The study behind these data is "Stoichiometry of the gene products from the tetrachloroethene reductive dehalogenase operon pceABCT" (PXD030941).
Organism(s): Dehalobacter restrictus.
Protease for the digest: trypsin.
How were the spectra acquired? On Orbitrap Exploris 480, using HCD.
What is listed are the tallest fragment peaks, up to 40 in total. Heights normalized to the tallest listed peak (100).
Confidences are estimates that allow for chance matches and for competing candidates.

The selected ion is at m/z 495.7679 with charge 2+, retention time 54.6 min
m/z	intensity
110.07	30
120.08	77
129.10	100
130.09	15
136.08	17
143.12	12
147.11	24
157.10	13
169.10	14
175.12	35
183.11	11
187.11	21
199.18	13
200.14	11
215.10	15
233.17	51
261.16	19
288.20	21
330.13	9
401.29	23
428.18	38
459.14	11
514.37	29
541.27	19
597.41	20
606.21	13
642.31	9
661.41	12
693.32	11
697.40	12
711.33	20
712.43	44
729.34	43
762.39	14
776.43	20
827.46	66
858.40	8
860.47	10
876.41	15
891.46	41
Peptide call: VDDM[+15.9949]LIIR
Chance of being right: 99%
PTMs: oxidation on M4
Molecular formula: C42H75N11O14S
Cleavages seen: 7 of 7
Source protein: Phenylacetate-coenzyme A ligase (GQ588_11140, A0A857DII4)
Residues: 311-318
Measured neutral mass: 989.521 Da
Order taken from the database: none
Matched peaks: 175.12 is y1, 187.11 is a2, 215.10 is b2, 288.20 is y2, 330.13 is b3, 401.29 is y3, 514.37 is y4, 597.41 is y5-CH4SO, 661.41 is y5, 712.43 is y6-CH4SO, 776.43 is y6, 827.46 is y7-CH4SO, 891.46 is y7